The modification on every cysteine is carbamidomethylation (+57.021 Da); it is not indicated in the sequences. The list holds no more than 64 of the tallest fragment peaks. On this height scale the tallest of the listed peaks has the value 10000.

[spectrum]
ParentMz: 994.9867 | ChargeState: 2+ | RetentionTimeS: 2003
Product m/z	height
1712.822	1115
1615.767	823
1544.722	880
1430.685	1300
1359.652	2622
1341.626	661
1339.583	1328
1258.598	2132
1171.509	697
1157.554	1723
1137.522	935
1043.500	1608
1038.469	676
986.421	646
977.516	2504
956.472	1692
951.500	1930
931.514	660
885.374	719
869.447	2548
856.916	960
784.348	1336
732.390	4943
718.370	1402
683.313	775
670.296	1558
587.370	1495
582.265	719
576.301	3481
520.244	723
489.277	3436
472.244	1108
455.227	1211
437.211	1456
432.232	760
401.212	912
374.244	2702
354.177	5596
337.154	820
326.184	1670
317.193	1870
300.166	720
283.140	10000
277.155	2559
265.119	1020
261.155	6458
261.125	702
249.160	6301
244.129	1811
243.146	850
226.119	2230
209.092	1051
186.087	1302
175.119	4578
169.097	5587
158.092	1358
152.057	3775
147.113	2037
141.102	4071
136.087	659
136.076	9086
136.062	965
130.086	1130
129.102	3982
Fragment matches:
m/z 283.140: int(PAN)
m/z 136.076: immonium Y
m/z 261.155: y2
m/z 249.160: a2
m/z 354.177: int(PANA)
m/z 169.097: int(PA)
m/z 732.390: y7
m/z 141.102: int(PA-CO)
m/z 129.102: y1-H2O
m/z 576.301: y5
m/z 374.244: y3
m/z 1359.652: y13
m/z 277.155: b2
m/z 869.447: y8
m/z 1258.598: y12
m/z 147.113: y1
m/z 244.129: y2-NH3
m/z 1157.554: y11
m/z 956.472: y9
m/z 158.092: int(AN-CO)
m/z 186.087: int(AN)
m/z 1430.685: y14
m/z 455.227: int(PANAT)
m/z 130.086: y1-NH3
m/z 1712.822: y17
m/z 472.244: y4-NH3
m/z 856.916: y17++
m/z 1544.722: y15
m/z 243.146: y2-H2O
m/z 1615.767: y16
m/z 261.125: int(YP)
Peptide: LYPANATTNSSHGVSDINK, very strong
Modified residues: none; Molecular formula: C84H133N25O31; Error: -0.5 ppm; Matched intensity: 67%; Cleavages seen: 14 of 18; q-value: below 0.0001; Protein: Dihydroorotase (pyrC, B4EYX5)

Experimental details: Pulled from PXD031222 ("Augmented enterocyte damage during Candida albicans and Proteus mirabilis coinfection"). Species listed for the study: Candida albicans and Proteus mirabilis HI4320. Pellets were bead-beaten in SDS lysis buffer; supernatants were concentrated on C4 SPE. Proteins were reduced, alkylated, acetone-precipitated and digested with trypsin/LysC. Nano-LC on a 50 cm C18 column, positive ESI, Q Exactive HF data-dependent Top15 HCD, label-free. Sample conditions: strain: HI4320; medium: KBM cell culture medium; treatment: none (unconditioned medium); time: 5 h. Protein cleavage by trypsin. The instrument was Q Exactive HF.